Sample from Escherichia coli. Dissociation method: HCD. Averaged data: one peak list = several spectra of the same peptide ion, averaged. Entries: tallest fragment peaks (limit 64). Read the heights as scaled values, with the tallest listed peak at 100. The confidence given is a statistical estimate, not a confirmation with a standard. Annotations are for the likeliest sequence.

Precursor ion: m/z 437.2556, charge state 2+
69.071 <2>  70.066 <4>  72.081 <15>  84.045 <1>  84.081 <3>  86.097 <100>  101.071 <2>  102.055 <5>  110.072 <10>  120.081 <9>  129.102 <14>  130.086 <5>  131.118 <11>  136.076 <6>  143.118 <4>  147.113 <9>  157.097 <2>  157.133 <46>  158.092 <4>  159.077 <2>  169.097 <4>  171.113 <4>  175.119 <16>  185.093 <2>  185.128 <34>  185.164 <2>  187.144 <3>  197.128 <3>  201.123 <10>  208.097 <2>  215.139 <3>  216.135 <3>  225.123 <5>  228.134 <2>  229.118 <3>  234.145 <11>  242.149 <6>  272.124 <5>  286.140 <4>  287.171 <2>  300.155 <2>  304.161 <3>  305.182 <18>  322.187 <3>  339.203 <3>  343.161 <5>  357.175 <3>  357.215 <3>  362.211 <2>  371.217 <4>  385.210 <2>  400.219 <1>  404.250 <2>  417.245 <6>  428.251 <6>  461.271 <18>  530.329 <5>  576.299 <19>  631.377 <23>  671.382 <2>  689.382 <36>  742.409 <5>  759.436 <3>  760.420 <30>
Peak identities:
  147.113 y1
  234.145 y2
  305.182 y3
  404.250 y4
  461.271 y5
  576.299 y6
  689.382 y7
  760.420 y8
  185.128 b2
  129.102 y1-H2O
  130.086 y1-NH3
  216.135 y2-H2O
  287.171 y3-H2O
  742.409 y8-H2O
  157.133 a2
  428.251 parent-H2O(2+)
  143.118 internal-VA-CO
  157.097 internal-GV
  159.077 internal-AS
  171.113 internal-VA
  201.123 internal-LD-CO
  228.134 internal-GVA
  229.118 internal-LD
  272.124 internal-DGV
  286.140 internal-LDG
  300.155 internal-ALD
  343.161 internal-DGVA
  357.175 internal-ALDG
  385.210 internal-LDGV
  72.081 imm. V
  84.081 imm. K-NH3
  86.097 imm. L/I
What it could be:
* IALDGVASK 99%
PTMs: none; Elemental formula: C38H68N10O13; Bonds covered: 8 of 8; Protein: Uncharacterized protein YgfM (ygfM, P64557); Residues: 190-198